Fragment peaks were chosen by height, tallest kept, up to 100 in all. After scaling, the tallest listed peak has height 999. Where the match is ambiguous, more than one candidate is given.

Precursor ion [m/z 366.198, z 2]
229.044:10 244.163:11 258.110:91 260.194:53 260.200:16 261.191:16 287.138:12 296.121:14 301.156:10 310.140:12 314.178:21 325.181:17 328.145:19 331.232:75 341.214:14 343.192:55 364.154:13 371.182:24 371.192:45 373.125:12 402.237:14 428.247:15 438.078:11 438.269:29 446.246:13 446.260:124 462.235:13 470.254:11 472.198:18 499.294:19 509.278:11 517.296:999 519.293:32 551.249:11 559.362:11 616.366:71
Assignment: DVADAIK (prob. 99%)
Molecular formula: C31H54N8O12
Calculated mass: 730.3861 Da
Explained intensity: 76%
Bond coverage: 5 of 6
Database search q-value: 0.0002
Source protein: Large ribosomal subunit protein bL9 (rplI, Q9A7Q3)
Organism: Caulobacter vibrioides
Neutral mass: 730.381 Da
Fragment assignments: internal ADA 258.110, y2 260.200, y3 331.232, internal ADAI 371.192, y4-H2O 428.247, y4 446.260, b5 472.198, y5-H2O 499.294, y5 517.296, y6 616.366

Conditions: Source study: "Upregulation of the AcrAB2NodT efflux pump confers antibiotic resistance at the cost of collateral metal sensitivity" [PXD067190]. Sample origin: Caulobacter vibrioides. The study asks what physiological cost comes from constitutive upregulation of the AcrAB2NodT efflux pump in a Caulobacter vibrioides tipR deletion mutant, which is sensitive to copper and other transition metals. Whole-cell proteomes of exponential-phase cultures, treated with copper for one hour, were analysed by LC-MS/MS. Recorded for this sample: material: whole cells (total protein fraction). Enzyme used for proteolysis: trypsin. Instrument | timsTOF Pro.